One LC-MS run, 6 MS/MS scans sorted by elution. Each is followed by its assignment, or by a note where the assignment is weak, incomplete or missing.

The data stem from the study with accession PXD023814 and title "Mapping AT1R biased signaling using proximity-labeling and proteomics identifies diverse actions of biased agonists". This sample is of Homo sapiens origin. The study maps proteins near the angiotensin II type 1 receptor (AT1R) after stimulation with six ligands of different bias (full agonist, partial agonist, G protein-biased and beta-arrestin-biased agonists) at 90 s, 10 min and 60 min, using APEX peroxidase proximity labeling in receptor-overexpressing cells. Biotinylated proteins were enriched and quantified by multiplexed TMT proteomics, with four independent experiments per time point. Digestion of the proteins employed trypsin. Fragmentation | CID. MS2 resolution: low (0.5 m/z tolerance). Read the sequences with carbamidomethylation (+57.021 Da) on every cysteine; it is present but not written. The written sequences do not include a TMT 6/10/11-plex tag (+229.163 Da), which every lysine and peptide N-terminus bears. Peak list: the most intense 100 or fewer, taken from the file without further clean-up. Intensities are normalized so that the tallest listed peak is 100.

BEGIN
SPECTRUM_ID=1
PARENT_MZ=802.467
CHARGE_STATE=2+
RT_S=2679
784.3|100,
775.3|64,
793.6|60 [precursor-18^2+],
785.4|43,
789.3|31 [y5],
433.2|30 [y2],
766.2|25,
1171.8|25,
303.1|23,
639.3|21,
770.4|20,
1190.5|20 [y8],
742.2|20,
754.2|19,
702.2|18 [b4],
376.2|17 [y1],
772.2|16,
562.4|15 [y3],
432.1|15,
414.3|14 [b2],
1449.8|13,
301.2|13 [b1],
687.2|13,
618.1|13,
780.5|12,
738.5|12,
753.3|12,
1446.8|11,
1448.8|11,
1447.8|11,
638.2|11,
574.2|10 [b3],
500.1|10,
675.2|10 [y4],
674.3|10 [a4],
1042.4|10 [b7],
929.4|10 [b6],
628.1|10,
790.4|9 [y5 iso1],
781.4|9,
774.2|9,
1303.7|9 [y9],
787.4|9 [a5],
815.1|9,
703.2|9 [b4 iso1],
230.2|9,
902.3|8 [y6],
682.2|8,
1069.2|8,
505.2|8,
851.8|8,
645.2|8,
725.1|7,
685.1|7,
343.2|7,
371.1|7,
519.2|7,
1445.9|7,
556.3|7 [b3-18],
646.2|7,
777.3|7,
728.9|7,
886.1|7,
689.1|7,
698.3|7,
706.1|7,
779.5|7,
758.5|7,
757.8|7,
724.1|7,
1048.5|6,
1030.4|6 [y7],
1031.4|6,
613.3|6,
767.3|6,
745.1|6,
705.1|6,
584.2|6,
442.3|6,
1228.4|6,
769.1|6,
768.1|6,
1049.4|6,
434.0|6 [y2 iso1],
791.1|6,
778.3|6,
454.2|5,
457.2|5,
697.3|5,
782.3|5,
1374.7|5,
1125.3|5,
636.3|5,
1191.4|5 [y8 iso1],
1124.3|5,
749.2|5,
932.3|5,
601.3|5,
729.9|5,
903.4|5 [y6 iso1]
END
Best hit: AICQINLEGK
Confidence: 99%
Calculated mass: 1602.9169 Da; Matched intensity: 28%; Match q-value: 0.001

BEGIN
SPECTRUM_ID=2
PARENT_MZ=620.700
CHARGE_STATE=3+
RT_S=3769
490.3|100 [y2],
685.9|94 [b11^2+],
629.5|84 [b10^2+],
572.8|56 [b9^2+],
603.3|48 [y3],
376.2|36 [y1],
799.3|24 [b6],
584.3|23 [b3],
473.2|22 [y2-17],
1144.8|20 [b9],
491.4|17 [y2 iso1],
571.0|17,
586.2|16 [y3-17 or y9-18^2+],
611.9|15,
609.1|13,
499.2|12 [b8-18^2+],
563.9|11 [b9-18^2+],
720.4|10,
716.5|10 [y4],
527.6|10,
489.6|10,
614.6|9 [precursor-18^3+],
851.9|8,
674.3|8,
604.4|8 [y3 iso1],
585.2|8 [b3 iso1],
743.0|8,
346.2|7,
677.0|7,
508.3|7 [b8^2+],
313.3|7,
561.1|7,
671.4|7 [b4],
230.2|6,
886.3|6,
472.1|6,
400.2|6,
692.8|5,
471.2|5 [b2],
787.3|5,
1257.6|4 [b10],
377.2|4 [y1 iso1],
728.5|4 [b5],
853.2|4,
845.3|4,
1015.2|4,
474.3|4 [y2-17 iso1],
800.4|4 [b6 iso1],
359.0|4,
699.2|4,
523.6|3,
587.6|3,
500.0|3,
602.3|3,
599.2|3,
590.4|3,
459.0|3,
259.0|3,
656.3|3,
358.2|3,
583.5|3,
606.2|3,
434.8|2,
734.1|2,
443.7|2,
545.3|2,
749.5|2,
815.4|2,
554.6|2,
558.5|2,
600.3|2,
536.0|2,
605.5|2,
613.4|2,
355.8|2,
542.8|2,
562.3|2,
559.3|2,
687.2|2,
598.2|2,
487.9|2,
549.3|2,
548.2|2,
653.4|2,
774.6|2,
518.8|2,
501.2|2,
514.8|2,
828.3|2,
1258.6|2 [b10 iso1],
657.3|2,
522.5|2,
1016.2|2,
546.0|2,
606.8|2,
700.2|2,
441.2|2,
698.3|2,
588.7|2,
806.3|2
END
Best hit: QLLSGASEELLNK
Confidence: 99%
Calculated mass: 1859.0770 Da; Matched intensity: 69%; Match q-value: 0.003

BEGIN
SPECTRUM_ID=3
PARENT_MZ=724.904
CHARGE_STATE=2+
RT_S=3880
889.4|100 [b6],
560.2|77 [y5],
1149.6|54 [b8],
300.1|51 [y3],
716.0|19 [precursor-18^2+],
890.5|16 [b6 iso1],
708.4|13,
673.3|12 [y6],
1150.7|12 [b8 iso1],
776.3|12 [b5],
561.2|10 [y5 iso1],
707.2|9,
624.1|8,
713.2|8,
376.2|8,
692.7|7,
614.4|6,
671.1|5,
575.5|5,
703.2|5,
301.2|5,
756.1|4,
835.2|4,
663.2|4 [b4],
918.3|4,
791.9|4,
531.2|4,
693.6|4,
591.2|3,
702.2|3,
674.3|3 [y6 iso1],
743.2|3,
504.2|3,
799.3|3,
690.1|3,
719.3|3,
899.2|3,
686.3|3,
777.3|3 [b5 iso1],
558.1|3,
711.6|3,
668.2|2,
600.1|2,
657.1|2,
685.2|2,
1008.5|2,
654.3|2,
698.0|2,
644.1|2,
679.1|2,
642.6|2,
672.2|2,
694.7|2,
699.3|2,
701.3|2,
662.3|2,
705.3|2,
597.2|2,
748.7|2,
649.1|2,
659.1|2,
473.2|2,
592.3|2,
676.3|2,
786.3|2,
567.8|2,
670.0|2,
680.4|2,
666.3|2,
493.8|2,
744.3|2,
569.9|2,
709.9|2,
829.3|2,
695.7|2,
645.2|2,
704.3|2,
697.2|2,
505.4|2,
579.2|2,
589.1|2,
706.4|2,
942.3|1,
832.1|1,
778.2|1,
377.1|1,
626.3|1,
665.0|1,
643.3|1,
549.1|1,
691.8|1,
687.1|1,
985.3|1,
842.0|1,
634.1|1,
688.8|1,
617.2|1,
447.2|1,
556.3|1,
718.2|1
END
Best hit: NYGVIIPYPPS
Confidence: 95%
Calculated mass: 1447.7914 Da; Matched intensity: 61%; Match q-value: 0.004

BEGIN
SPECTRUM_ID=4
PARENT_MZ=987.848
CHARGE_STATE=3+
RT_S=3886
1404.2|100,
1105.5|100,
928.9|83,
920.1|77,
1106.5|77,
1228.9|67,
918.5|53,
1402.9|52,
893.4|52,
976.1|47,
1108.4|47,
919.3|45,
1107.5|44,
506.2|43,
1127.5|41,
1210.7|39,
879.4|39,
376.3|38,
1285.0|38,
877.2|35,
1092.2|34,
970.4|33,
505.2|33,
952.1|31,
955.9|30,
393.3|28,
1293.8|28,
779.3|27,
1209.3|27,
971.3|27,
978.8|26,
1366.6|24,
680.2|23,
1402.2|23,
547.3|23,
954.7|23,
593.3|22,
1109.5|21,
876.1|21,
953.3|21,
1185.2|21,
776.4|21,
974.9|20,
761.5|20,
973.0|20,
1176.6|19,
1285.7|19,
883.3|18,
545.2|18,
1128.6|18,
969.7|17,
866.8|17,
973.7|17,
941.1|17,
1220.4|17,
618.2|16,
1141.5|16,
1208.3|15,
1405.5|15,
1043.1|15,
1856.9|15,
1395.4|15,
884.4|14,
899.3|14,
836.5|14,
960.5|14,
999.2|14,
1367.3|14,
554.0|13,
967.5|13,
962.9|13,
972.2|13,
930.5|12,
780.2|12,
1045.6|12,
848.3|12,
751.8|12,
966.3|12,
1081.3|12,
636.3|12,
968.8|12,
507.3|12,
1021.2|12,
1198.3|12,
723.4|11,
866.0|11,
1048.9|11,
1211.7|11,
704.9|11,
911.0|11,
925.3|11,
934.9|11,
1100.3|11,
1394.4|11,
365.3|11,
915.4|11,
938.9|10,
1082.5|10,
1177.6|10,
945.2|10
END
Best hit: no peptide assigned

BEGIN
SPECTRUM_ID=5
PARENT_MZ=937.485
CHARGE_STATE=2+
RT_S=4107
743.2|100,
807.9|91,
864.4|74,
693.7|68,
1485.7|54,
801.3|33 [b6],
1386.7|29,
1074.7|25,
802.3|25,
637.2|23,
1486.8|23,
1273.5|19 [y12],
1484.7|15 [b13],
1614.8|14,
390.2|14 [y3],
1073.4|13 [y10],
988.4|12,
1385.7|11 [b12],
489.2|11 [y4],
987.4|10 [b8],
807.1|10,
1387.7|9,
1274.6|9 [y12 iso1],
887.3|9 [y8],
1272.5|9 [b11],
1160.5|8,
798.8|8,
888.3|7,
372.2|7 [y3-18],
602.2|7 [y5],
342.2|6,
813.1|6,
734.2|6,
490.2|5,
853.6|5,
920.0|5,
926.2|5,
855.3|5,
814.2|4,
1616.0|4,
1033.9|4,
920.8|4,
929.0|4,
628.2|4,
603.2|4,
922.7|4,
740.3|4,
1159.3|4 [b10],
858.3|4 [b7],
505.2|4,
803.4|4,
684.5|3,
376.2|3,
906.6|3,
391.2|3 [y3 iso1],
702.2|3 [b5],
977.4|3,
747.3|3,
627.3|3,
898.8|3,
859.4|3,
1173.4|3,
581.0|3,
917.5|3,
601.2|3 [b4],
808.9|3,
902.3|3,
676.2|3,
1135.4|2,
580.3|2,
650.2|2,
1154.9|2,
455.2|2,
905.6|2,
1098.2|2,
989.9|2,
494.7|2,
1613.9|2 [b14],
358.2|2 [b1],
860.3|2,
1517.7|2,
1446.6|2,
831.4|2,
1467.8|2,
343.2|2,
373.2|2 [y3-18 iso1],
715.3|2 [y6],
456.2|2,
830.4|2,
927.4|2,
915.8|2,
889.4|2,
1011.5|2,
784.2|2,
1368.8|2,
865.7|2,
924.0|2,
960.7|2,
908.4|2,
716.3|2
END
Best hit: QAGDTVGEGDLLVELE
Confidence: 99%
Calculated mass: 1872.9519 Da; Matched intensity: 20%; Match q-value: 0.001

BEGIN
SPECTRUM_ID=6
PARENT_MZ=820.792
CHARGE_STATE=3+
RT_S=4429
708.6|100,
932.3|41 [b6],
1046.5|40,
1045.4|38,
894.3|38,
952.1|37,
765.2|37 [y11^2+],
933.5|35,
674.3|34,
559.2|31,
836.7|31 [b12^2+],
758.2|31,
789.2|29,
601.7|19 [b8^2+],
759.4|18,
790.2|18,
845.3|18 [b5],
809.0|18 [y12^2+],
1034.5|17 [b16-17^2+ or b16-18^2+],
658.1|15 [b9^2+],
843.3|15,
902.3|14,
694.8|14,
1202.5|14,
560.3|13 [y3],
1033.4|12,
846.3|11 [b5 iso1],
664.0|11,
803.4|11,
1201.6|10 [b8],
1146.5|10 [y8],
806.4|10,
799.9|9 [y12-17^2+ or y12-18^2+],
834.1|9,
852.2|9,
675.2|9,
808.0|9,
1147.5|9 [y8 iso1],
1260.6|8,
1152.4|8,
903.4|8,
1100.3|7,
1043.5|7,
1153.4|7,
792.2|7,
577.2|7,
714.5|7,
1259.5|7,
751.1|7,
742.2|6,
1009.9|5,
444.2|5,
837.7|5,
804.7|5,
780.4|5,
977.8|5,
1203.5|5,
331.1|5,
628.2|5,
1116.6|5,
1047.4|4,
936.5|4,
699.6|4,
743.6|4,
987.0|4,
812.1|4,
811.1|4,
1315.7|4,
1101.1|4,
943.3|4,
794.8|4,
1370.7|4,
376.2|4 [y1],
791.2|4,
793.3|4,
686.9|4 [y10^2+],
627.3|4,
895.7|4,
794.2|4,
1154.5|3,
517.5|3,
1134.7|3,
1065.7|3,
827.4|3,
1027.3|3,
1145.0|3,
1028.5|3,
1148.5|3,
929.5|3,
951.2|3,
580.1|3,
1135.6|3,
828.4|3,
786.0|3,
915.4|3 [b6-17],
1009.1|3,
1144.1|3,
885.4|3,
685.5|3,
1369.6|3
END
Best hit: EQ[Deamidated]EEVSRLIDELQTAIK
Confidence: 85%
Calculated mass: 2459.3525 Da; Matched intensity: 24%; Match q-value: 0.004